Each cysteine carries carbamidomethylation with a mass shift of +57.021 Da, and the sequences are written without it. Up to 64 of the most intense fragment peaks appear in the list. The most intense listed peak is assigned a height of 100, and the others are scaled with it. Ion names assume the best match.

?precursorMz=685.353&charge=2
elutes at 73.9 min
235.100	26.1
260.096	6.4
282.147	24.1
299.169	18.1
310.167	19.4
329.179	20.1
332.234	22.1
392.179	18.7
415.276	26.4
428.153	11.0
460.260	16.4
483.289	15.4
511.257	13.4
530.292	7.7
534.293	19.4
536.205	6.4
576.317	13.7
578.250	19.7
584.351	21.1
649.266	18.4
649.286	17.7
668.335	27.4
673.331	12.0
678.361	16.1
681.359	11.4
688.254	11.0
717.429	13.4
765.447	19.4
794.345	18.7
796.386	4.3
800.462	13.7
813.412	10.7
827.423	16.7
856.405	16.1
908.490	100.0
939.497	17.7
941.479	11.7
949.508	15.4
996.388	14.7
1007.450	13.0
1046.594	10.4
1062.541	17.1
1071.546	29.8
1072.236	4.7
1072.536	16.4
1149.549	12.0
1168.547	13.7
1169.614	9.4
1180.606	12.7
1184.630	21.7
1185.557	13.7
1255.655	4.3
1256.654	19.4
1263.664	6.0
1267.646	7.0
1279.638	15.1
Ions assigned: y8 (908.490), y9 (1071.546), y10 (1184.630), y11 (1255.655), b3 (299.169), b3-NH3 (282.147), b6-NH3 (673.331)
Ranking: {"NAIYLDFSDAIK": 0.90}
Modified residues: none | Chemical formula: C63H96N14O20 | Monoisotopic mass: 1368.6925 Da | Explained intensity: 22% | Neutral mass: 1368.691 Da | Order not shown by the fragments: L5-K12

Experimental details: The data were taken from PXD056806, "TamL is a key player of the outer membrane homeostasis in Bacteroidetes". The sample was prepared from Flavobacterium johnsoniae. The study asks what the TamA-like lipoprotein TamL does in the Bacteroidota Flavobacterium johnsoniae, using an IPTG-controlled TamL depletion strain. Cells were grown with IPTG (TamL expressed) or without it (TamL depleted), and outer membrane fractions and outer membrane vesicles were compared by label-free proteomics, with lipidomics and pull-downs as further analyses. Conditions of this sample: medium: CYE medium. For digestion, trypsin was used. The data come from timsTOF Pro.